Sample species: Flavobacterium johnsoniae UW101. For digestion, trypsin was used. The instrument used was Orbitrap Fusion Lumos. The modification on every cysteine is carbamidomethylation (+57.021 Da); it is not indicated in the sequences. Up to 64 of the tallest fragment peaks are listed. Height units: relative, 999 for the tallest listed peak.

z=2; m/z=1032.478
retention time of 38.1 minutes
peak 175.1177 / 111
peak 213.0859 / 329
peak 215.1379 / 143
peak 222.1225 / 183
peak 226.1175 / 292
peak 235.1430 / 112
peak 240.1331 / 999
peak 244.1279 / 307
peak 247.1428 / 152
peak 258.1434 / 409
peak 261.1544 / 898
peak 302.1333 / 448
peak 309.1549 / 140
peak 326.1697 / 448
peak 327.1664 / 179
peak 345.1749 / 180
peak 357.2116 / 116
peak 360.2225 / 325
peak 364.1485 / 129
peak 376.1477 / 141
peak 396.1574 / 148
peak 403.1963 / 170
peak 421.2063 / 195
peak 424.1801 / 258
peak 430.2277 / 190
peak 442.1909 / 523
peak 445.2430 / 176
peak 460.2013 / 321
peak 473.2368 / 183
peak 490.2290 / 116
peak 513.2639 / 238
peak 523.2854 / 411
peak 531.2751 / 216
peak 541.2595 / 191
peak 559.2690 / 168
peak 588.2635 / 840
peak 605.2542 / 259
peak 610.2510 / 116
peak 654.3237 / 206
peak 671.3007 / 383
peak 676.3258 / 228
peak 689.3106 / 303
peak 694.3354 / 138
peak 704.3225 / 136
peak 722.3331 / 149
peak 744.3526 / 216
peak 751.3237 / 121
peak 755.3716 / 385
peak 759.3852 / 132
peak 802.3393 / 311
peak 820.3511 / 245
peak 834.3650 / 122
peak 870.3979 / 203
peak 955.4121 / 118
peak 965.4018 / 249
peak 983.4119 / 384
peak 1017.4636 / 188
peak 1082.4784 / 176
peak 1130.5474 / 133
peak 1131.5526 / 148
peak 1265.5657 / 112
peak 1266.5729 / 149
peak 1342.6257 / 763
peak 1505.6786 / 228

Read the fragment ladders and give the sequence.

Neutral precursor mass: 2062.941 Da, from m/z 1032.478 at charge 2+.

Starting from water plus a proton (19.018), the y series reads from the C-terminus:
y2 261.1544: +242.1366 = perhaps E + L/I, or K + N (order unknown)
y3 360.2225: +99.0681 = V
y4 523.2854: +163.0629 = Y
y5 654.3237: +131.0383 = M
y6 755.3716: +101.0479 = T
y7 870.3979: +115.0263 = D
y8 1017.4636: +147.0657 = F
y9 1130.5474: +113.0838 = L/I
y11 1342.6257: +212.0783 = perhaps D + P (order unknown)
y12 1505.6786: +163.0529 = Y
Remaining mass between the last y ion and MH+: 558.27 = a gap, not read here

b fragments, read from the N-terminus, starting with one proton (1.007):
b2 258.1434: +257.1361 = perhaps A + W, or E + K, or R + T (order unknown)
b3 345.1749: +87.0315 = S
b4 460.2013: +115.0264 = D
b5 559.2690: +99.0677 = V
b6 722.3331: +163.0641 = Y

Sequence with mass gaps: {257.1361}SDVY{212.0783}LFDTMYV{242.1366}. Mass does not tell L from I, so L stands for either.

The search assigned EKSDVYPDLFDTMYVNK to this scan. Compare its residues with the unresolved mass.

EK accounts for the 257.1361 gap (calc. 257.138).
PD accounts for the 212.0783 gap (calc. 212.080).
NK accounts for the 242.1366 gap (calc. 242.138).
The whole peptide comes to 2062.956 Da, against 2062.941 measured.

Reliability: 99%
Assignments:
261.1544 → y2
360.2225 → y3
523.2854 → y4
654.3237 → y5
755.3716 → y6
870.3979 → y7
1017.4636 → y8
1130.5474 → y9
1342.6257 → y11
1505.6786 → y12
258.1434 → b2
345.1749 → b3
460.2013 → b4
559.2690 → b5
722.3331 → b6
244.1279 → y2-17
240.1331 → b2-18
327.1664 → b3-18
442.1909 → b4-18
541.2595 → b5-18
704.3225 → b6-18
531.2751 → a5
694.3354 → a6
213.0859 → internal PD
302.1333 → internal SDV
326.1697 → internal PDL
364.1485 → internal FDT
376.1477 → internal YPD
396.1574 → internal TMY
430.2277 → internal KSDV
473.2368 → internal PDLF
588.2635 → internal PDLFD
689.3106 → internal PDLFDT
1131.5526 → y9+i